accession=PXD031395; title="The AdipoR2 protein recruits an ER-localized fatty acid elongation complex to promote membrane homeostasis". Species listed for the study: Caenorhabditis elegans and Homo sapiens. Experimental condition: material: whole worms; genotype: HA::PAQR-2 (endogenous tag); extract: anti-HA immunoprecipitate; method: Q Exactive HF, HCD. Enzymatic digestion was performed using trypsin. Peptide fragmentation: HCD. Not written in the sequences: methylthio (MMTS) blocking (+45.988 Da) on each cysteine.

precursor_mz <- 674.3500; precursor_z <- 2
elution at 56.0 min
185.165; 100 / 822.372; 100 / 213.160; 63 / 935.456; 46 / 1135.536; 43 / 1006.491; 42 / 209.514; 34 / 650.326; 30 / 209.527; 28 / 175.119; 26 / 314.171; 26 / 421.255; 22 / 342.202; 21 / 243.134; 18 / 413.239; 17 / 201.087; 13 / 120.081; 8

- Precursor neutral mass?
  From (m/z − 1.00728) × 2 we get 1346.685 Da.

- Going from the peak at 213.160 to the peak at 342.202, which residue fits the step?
  It works out to 129.042, which fits glutamate (E) (residue mass 129.043).

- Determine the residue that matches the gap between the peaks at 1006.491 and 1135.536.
  The gap comes to 129.045. The residue that fits is glutamate (E), residue mass 129.043.

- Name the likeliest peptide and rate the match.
  VLEALGDNDFVR - very high

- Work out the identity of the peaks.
    185.17 a2
  822.37 y7
  213.16 b2
  935.46 y8
  1135.54 y10
  1006.49 y9
  650.33 y5
  175.12 y1
  314.17 int LEA
  421.26 y3
  342.20 b3
  243.13 int LE
  413.24 b4
  201.09 int EA
  120.08 imm(F)

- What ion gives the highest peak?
  Ion a2 is the peak at m/z 185.165: the first 2 residues (VL), charge 1+, minus CO.

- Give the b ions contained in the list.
  b2, b3 and b4.

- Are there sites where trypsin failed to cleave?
  Count: 0.